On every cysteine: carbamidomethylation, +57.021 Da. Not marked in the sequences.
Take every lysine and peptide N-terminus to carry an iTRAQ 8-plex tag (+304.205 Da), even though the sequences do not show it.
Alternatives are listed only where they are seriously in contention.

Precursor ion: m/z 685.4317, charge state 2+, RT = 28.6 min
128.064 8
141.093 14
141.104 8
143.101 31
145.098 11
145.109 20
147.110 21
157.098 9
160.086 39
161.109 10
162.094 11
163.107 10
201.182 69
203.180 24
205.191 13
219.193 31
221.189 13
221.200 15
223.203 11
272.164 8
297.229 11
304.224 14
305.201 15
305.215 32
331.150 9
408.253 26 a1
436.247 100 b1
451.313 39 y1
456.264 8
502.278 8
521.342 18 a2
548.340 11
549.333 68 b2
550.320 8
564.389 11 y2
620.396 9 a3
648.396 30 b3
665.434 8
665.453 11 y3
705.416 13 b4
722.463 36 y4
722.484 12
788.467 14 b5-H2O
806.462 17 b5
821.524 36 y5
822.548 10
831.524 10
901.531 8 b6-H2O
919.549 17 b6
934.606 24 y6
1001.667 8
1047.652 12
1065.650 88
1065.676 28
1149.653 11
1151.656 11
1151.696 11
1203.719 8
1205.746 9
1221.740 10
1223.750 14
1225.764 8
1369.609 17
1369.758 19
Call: MIVGTLK, 99%
Molecular formula: C48[13C]14H112N14[15N]2O15S
Calculated monoisotopic mass: 1368.8624 Da
Matched intensity: 38%
Bond coverage: 6 of 6
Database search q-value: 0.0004
Measured neutral mass: 1368.849 Da

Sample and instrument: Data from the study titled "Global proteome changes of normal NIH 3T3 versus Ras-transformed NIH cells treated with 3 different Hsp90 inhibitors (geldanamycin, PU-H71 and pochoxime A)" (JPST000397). Derived from Mus musculus. Sample conditions: material: cultured fibroblast cells; time: 24 h treatment; medium: DMEM with 10% fetal bovine serum; mixed in run: normal NIH-3T3 and Ras-transformed NIH-3T3 cells treated with vehicle (DMSO), geldanamycin, PU-H71 or pochoxime A. The enzyme used for digestion was trypsin. MS used: TripleTOF 5600.